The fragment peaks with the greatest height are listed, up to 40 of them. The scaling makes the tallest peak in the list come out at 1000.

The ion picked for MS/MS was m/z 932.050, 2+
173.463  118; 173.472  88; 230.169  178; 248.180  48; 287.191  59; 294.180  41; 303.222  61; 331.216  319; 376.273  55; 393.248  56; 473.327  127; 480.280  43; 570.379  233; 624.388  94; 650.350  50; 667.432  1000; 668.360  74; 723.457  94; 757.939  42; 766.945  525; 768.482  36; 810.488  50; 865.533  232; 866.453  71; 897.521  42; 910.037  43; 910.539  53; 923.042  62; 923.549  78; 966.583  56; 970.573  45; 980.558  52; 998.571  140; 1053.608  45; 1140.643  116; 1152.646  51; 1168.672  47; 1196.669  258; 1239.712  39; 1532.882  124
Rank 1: (+229.16)-TPPVVSSTPTPPPK(+229.16), firm, 99%
Chemical formula: C80[13C]8H145N17[15N]2O24 | Calculated mass: 1862.0919 Da | Bond coverage: 11 of 13 | From protein: MIF4G domain-containing protein (CTHT_0071550, G0SFP0) | Protein positions: 591-604 | Protein's organism: Chaetomium thermophilum | Observed mass: 1862.085 Da | Residues whose order the peaks leave open: P2-V4
Peak annotations: 230.17 is tag ion, 294.18 is internal PPV, 303.22 is a1, 331.22 is b1, 376.27 is y1, 393.25 is internal PPVV, 473.33 is y2, 480.28 is internal PPVVS, 570.38 is y3, 624.39 is b4, 667.43 is y4, 723.46 is b5, 757.94 is y13-H2O++, 766.95 is y13++, 768.48 is y5, 810.49 is b6, 865.53 is y6, 897.52 is b7, 923.04 is prec-H2O++, 923.55 is prec-H2O++ isotope, 966.58 is y7, 970.57 is a8, 980.56 is b8-H2O, 998.57 is b8, 1053.61 is y8, 1140.64 is y9, 1168.67 is a10, 1196.67 is b10, 1239.71 is y10, 1532.88 is y13

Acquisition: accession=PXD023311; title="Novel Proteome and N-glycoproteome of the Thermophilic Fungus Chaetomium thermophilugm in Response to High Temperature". The biological source of the sample is Thermochaetoides thermophila. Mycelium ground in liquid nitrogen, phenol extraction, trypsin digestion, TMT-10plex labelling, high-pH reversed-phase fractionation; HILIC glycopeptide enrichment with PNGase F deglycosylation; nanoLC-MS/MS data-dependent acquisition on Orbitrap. Sample conditions: strain: CGMCC 3.17990; material: mycelium; medium: CCM medium; time: 3 days growth; temperature: 30, 50 and 55 °C mixed in one TMT set; fraction: 16. Proteins were cut into peptides with trypsin. The instrument in this experiment was Q Exactive Plus; ions were fragmented by HCD.